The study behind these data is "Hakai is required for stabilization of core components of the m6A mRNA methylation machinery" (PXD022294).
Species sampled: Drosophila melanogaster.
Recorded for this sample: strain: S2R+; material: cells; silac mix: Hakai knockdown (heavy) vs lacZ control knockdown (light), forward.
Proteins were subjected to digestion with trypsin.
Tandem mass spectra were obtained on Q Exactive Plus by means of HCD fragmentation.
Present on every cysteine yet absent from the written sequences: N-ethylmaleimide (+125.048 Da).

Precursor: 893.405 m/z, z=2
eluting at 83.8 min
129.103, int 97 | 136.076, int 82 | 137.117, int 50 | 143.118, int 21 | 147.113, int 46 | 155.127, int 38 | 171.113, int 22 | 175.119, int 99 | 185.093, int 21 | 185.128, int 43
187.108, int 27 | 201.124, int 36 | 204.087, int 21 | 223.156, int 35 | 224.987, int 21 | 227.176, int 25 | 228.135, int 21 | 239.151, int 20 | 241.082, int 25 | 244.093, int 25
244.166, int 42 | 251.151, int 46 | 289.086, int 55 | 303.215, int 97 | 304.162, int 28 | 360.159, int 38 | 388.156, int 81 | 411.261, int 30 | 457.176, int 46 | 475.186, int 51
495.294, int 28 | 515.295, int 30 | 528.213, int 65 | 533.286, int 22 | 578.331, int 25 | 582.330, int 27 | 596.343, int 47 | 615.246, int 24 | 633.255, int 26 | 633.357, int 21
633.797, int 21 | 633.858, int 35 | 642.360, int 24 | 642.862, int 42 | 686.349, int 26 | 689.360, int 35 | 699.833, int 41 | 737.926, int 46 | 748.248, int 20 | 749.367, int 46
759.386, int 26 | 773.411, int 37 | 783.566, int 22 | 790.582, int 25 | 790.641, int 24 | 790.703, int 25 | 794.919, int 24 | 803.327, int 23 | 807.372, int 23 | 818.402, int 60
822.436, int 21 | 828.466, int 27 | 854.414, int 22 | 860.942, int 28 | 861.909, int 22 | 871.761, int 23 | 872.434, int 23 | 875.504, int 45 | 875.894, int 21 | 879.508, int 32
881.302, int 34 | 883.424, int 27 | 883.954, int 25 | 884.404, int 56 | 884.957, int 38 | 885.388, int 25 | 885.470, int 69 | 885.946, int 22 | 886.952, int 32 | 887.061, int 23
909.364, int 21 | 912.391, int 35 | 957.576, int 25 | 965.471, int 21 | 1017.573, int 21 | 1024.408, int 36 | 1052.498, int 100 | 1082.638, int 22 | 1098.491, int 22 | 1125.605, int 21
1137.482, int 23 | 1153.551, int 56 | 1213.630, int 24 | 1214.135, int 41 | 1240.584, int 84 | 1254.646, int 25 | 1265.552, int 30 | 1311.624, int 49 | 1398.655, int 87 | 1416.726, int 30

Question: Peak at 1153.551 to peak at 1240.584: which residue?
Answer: The observed gap, 87.033, agrees with the residue mass of serine (S), 87.032.

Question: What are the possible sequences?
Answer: (ac)-MDVSASTSFESSPDKR (99%)

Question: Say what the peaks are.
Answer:
175.12 → y1+
289.09 → b2+
303.22 → y2+
360.16 → a3+
388.16 → b3+
457.18 → b4-H2O+
475.19 → b4+
515.30 → y4+
528.21 → b5-H2O+
615.25 → b6-H2O+
633.26 → b6+
689.36 → y6+
699.83 → y13++
749.37 → y14++
803.33 → b8-H2O+
818.40 → y7+
884.40 → prec-H2O++
965.47 → y8+
1052.50 → y9+
1153.55 → y10+
1240.58 → y11+
1311.62 → y12+
1398.66 → y13+
Likely co-fragmented peptide: VRDVSEITGAPEMLGGR, 2+, precursor 893.96. Ions: y5+ 533.29, b6+ 686.35, y7+ 759.39, y14+ 1416.73